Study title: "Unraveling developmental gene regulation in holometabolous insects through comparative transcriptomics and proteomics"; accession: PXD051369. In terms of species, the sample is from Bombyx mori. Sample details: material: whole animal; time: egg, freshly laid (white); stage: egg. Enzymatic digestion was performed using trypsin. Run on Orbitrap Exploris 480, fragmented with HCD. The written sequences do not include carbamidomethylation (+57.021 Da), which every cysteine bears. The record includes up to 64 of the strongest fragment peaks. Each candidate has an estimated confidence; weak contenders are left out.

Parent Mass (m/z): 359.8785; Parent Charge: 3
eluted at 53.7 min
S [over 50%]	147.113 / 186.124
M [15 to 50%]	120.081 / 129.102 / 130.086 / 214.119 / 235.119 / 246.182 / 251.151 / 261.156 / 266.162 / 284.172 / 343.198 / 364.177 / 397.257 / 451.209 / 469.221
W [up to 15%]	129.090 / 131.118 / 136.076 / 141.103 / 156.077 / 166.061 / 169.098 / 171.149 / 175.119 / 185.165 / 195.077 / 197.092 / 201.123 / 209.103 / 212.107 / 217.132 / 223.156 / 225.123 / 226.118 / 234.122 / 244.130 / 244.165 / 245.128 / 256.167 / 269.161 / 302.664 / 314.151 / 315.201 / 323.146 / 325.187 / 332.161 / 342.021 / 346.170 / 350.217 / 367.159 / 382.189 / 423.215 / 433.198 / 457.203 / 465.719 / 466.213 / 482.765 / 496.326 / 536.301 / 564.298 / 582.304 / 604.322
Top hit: HPFSIVIHK - 99%
Formula: C52H80N14O11 | Matched intensity: 57% | Cleavages seen: 7 of 8 | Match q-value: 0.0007 | Observed mass: 1076.614 Da | Order not fixed by the main ion series: H1-P2
Peak assignments:
| m/z | ion |
|---|---|
| 147.113 | y1 |
| 284.172 | y2 |
| 397.257 | y3 |
| 496.326 | y4 |
| 235.119 | b2 |
| 382.189 | b3 |
| 469.221 | b4 |
| 582.304 | b5 |
| 129.102 | y1-H2O |
| 130.086 | y1-NH3 |
| 266.162 | y2-H2O |
| 364.177 | b3-H2O |
| 451.209 | b4-H2O |
| 564.298 | b5-H2O |
| 201.123 | internal SI |
| 217.132 | internal PF-CO |
| 223.156 | internal IH-CO |
| 245.128 | internal PF |
| 251.151 | internal IH |
| 314.151 | internal PFS-H2O |
| 332.161 | internal PFS |
| 350.217 | internal VIH |
| 120.081 | imm(F) |